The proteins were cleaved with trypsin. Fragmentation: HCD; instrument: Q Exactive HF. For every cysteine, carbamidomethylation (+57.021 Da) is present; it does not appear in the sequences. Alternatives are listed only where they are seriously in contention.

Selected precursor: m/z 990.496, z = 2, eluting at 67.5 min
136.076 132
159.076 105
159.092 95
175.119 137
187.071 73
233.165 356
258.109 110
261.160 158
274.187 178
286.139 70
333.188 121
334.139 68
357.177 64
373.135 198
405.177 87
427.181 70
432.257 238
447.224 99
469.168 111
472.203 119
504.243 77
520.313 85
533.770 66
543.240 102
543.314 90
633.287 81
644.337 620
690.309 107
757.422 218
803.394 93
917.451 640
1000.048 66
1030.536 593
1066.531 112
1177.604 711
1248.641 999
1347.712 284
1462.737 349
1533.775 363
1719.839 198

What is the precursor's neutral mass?
The value is 1978.977 Da, the product of (m/z − 1.00728) and 2.

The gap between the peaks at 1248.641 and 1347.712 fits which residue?
A residue mass of 99.068, that of valine (V), matches the observed gap of 99.071.

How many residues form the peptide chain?
A total of 18 residues.

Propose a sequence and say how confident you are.
* FLN(deam)AADVAFLCLPDVASR (prob. 95%)

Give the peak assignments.
y11 (1248.641); y10 (1177.604); y8 (917.451); y6 (644.337); y9 (1030.536); y14 (1533.775); a2 (233.165); y13 (1462.737); y12 (1347.712); y4 (432.257); y7 (757.422); internal N(deam)AAD (373.135); y16 (1719.839); b2 (261.160); y1 (175.119); y3 (333.188); internal N(deam)AA (258.109); internal AS (159.076); b4 (447.224); b8 (803.394); b6 (633.287); internal N(deam)A (187.071); internal ADV (286.139); internal AADV (357.177)

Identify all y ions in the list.
y1, y3, y4, y6, y7, y8, y9, y10, y11, y12, y13, y14 and y16.